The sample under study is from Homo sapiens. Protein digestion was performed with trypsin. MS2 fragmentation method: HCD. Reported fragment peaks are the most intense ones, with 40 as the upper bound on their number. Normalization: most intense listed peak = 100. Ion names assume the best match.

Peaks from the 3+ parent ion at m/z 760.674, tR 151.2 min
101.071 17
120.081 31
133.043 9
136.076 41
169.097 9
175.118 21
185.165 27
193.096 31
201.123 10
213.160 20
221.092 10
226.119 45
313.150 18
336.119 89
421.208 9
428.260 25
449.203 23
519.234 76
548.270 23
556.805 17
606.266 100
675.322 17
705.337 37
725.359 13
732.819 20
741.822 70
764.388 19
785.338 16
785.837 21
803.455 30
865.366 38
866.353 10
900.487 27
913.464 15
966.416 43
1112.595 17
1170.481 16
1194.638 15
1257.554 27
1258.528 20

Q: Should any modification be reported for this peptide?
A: Yes, specifically carbamidomethylation on C14 and carbamidomethylation on C18.

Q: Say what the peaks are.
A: y1+ +R (175.118), y4+ +PC[Carbamidomethyl]S (519.234), y5+ +S (606.266), y6+ +V (705.337), y7+ +C[Carbamidomethyl] (865.366), y8+ +T (966.416), y13++ (741.822), y14++ +S (785.338), b2+ +GY (221.092), b3+ +D (336.119), b4+ +L (449.203), b5+ +V (548.270), y13-H2O++ (732.819), a2+ (193.096), a4+ (421.208), int. LV-CO (185.165), int. LV (213.160), int. PQ (226.119), int. SPQ (313.150), Q immonium (101.071), F immonium (120.081), C(cam) immonium (133.043), Y immonium (136.076), y14++ isotope (785.837)

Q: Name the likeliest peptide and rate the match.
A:
1. GYDLVYSPQSGFTC[Carbamidomethyl]VSPC[Carbamidomethyl]SR (prob. 99%)

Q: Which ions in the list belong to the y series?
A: y1, y4, y5, y6, y7, y8, y13 and y14.

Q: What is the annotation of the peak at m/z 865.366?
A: That's y7+ at m/z 865.366, in other words the last 7 residues (CVSPCSR), charge 1+.

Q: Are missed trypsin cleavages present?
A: Zero missed sites.